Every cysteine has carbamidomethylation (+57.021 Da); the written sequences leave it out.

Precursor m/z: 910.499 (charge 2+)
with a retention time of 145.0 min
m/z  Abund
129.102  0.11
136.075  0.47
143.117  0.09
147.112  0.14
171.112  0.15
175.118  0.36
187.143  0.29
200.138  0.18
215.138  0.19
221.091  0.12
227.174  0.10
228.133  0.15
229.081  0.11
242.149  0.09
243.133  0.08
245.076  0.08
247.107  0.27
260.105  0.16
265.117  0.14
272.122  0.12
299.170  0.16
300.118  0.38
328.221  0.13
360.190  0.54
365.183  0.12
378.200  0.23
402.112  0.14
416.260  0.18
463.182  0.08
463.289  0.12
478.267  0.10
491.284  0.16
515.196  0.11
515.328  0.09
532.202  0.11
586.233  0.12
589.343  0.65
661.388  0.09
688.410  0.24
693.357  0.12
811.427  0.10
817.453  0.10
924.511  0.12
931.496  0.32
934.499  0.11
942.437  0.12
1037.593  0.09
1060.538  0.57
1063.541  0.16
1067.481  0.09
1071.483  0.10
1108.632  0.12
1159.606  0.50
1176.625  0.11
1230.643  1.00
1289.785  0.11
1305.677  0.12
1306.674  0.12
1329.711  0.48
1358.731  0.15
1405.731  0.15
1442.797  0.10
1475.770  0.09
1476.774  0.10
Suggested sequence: YTLLVAVENEVPFAVR
Estimated confidence: 99%
Other candidates: nothing close
Formula: C85H134N20O24
Share of listed intensity explained: 61%
Cleavages seen: 12 of 15
Interpreted peaks: [(1230.643, "y11"), (589.343, "y5"), (1060.538, "y9"), (360.190, "b3-H2O"), (1159.606, "y10"), (1329.711, "y12"), (136.075, "immonium Y"), (175.118, "y1"), (931.496, "y8"), (187.143, "int(TL-CO)"), (247.107, "b2-H2O"), (688.410, "y6"), (378.200, "b3"), (215.138, "int(TL)"), (491.284, "b4"), (171.112, "int(VA)"), (265.117, "b2"), (328.221, "int(TLL)"), (463.289, "a4"), (1442.797, "y13"), (227.174, "int(LL)"), (1476.774, "b13 M+1"), (817.453, "y7"), (1475.770, "b13"), (143.117, "int(VA-CO)"), (661.388, "b6")]

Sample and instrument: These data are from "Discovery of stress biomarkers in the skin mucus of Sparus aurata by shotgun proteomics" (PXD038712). The sample was prepared from Sparus aurata. The sample: material: skin mucus; treatment: hypoxia. The peptides result from digestion with trypsin. The instrument was Q Exactive.